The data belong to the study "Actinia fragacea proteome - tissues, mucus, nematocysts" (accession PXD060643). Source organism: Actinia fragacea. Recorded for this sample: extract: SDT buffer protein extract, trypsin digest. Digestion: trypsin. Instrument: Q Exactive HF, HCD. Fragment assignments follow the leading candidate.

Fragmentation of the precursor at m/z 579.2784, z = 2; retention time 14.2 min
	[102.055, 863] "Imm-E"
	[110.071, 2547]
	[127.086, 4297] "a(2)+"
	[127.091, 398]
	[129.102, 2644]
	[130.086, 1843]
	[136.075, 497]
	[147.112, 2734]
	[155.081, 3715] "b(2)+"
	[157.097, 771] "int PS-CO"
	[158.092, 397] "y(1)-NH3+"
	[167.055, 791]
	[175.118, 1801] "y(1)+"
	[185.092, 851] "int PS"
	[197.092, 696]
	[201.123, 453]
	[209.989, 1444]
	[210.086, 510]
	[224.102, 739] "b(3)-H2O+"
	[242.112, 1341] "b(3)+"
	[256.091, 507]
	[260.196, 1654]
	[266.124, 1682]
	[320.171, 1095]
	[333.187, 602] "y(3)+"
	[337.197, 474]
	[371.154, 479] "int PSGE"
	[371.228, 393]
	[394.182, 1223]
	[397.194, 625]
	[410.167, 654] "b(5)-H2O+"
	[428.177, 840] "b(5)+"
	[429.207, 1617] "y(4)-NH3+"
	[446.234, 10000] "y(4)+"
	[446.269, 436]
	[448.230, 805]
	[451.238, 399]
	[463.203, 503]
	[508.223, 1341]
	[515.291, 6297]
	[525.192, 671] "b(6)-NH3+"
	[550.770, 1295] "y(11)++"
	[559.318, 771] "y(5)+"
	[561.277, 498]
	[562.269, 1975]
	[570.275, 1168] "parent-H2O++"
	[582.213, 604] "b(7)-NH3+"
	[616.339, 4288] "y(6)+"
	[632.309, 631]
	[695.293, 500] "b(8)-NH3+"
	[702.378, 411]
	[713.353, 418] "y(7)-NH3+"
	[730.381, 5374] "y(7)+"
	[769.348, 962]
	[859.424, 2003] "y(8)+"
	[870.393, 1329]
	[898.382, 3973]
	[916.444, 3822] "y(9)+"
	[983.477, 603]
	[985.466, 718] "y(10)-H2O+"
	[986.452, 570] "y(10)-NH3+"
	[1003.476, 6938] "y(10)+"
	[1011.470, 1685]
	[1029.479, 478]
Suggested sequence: GPSGENGLP[Oxidation]GTR
Certainty: probable, 90%
Modified residues: oxidation on P9
Formula: C46H76N16O19
Bonds covered: 10 of 11
Stretches of unproven order: G10-T11